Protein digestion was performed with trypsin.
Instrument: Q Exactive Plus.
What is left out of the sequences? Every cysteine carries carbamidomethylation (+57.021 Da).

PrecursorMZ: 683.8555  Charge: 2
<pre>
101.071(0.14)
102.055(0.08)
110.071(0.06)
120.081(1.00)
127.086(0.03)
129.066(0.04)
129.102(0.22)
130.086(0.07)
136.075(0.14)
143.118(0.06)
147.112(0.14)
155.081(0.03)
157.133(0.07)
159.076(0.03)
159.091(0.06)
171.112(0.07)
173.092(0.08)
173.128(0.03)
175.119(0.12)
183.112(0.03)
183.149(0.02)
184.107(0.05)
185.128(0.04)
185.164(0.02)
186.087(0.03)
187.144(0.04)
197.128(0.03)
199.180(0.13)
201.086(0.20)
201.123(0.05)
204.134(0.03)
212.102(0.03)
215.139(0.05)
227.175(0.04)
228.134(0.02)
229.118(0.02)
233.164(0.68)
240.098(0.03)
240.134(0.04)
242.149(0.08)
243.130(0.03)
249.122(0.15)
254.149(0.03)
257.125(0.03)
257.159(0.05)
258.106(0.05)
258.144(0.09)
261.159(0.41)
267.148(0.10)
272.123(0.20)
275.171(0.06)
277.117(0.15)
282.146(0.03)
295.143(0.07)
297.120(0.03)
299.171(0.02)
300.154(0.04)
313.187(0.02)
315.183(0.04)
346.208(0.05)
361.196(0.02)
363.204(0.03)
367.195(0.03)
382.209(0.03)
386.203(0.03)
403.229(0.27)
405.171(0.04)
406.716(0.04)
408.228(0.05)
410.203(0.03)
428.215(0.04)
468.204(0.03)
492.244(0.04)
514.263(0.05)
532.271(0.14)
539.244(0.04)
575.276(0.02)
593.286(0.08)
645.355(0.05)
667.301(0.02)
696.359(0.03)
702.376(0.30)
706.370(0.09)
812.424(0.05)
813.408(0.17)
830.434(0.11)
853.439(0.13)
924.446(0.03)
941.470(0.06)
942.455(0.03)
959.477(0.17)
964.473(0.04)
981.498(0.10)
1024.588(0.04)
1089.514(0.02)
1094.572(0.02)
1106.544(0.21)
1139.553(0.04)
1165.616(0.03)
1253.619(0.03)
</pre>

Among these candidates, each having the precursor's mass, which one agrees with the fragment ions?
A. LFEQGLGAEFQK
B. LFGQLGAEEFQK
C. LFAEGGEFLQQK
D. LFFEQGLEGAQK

D

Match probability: 99%
Ion assignments: y1 at 147.112, y2 at 275.171, y3 at 346.208, y4 at 403.229, y5 at 532.271, y6 at 645.355, y7 at 702.376, y8 at 830.434, y9 at 959.477, y10 at 1106.544, y11 at 1253.619, b2 at 261.159, b3 at 408.228, b8 at 964.473, y1-H2O at 129.102, y1-NH3 at 130.086, y2-H2O at 257.159, y2-NH3 at 258.144, y4-NH3 at 386.203, y5-H2O at 514.263, y8-H2O at 812.424, y8-NH3 at 813.408, y8-H2O++ at 406.716, y9-H2O at 941.470, y9-NH3 at 942.455, y10-NH3 at 1089.514, a2 at 233.164, internal-GA at 129.066, internal-GL-CO at 143.118, internal-GL at 171.112, internal-QG at 186.087, internal-EQ-H2O at 240.098, internal-FE-CO at 249.122, internal-GAQ at 257.125, internal-EQ at 258.106, internal-FF-CO at 267.148, internal-FE at 277.117, internal-GLE-H2O at 282.146, internal-FF at 295.143, internal-QGL at 299.171, internal-GLE at 300.154, internal-EQGL at 428.215, imm. Q at 101.071, imm. E at 102.055, imm. F at 120.081